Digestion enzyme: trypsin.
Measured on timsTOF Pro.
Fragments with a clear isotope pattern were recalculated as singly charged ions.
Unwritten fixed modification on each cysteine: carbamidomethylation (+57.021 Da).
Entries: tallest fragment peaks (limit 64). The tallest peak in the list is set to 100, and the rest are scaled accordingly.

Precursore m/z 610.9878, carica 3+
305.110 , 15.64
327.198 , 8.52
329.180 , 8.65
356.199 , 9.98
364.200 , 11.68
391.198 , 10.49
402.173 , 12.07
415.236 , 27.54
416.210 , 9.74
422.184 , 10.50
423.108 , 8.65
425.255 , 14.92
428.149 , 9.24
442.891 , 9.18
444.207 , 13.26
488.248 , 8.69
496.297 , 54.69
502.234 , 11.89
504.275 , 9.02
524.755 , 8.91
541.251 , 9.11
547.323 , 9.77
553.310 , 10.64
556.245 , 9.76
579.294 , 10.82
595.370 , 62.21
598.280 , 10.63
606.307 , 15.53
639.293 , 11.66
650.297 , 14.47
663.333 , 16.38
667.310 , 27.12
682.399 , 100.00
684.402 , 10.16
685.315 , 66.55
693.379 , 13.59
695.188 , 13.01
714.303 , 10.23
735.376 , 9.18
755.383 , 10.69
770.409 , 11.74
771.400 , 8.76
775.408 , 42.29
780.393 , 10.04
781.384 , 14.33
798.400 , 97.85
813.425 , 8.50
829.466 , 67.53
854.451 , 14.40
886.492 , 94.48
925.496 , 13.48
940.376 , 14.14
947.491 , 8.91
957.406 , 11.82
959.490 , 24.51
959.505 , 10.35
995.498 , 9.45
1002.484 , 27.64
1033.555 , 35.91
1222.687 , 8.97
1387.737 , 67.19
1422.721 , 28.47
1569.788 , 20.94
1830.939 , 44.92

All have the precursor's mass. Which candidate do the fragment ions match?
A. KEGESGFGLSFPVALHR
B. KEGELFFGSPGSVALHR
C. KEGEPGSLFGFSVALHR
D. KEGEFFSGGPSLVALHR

C fits best.

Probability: 0.99
Labelled peaks: y3 = 425.255 | y4 = 496.297 | y5 = 595.370 | y6 = 682.399 | y7 = 829.466 | y7^2 = 415.236 | y8 = 886.492 | y9 = 1033.555 | y13 = 1387.737 | b4 = 444.207 | b6 = 598.280 | b7 = 685.315 | b8 = 798.400 | b10 = 1002.484 | b7-H2O = 667.310 | b8-H2O = 780.393 | a4 = 416.210 | precursor = 1830.939 | internal GFSV = 391.198